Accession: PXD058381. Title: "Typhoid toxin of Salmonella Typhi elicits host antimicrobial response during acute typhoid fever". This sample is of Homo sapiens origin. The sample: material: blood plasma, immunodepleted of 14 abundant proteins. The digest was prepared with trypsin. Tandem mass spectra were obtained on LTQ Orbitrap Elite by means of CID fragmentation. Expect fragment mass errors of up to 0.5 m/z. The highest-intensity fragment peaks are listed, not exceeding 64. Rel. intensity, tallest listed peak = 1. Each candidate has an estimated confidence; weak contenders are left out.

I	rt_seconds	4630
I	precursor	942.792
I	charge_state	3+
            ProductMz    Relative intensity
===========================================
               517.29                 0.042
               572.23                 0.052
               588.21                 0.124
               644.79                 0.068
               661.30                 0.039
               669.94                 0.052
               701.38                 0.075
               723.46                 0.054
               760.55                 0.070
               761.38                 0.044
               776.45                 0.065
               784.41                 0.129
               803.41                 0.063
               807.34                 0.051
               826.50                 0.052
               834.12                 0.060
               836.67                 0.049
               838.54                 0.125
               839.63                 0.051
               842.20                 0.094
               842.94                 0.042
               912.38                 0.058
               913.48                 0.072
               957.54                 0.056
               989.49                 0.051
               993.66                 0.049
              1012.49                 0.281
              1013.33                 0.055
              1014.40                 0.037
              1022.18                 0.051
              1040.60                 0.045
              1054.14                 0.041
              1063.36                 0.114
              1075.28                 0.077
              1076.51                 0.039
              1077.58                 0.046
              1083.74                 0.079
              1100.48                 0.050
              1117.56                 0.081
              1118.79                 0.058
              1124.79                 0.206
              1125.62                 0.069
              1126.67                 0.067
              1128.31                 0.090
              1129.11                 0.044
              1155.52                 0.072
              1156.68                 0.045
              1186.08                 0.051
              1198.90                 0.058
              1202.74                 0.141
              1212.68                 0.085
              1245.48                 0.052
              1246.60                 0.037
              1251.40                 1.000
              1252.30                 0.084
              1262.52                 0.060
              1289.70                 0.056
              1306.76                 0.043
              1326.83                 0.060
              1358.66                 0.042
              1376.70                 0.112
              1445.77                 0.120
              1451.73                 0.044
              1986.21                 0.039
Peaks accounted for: none made
Peptide call: unknown
Measured neutral mass: 2825.354 Da